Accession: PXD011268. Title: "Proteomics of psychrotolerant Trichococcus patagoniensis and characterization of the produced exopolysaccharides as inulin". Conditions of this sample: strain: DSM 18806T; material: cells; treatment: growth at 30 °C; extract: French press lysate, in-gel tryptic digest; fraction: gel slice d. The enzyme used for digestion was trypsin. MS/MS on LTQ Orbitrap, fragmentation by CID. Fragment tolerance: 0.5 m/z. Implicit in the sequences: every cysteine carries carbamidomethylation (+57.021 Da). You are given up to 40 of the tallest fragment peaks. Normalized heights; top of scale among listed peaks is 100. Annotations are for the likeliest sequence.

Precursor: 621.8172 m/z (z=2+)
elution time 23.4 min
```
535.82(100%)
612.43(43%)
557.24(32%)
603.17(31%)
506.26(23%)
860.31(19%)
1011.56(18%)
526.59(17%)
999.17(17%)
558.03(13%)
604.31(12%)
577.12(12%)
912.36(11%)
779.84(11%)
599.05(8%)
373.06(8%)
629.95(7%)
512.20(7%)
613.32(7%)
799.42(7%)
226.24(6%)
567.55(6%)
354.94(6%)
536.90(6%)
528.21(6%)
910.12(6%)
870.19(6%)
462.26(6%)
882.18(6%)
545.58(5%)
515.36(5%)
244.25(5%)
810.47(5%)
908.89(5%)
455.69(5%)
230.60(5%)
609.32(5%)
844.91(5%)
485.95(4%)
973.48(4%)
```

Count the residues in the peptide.
Peptide length = 12 residues.

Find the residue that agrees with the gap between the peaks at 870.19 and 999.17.
A difference of 128.98 is observed; it matches glutamate (E), residue mass 129.04.

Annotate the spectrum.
[(373.06, "y3"), (526.59, "y10-18^2"), (535.82, "y10^2"), (612.43, "precursor-18^2"), (860.31, "y8"), (870.19, "b9"), (973.48, "y9"), (999.17, "b10")]

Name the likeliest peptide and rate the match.
GDPLTEGSIEPK
Probability: 0.99

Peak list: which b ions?
b9 and b10.